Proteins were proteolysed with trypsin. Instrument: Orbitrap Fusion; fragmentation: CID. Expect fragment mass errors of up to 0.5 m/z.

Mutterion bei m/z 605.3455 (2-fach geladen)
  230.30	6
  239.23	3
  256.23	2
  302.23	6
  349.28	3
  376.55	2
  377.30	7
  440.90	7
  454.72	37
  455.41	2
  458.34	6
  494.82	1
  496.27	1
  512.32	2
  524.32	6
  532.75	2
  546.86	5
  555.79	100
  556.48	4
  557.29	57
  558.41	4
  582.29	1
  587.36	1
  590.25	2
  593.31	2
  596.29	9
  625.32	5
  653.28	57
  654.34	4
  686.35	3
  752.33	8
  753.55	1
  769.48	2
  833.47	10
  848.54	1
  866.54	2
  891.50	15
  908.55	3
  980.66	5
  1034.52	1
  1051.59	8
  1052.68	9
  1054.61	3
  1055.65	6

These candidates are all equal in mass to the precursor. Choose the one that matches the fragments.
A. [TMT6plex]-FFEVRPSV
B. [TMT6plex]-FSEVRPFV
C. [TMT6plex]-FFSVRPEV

[TMT6plex]-FFEVRPSV, option A.

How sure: 0.99
Interpreted peaks: b_3 653.28; y_5 557.29; b_5++ 454.72; b_5-NH3 891.50; y_7 833.47; p-H2O++ 596.29; b_4 752.33; b_1 377.30; y_3 302.23; b_2 524.32; y_4 458.34; a_3 625.32; b_3 iso1 654.34; y_5 iso1 558.41; a_1 349.28; b_5 908.55; y_6 686.35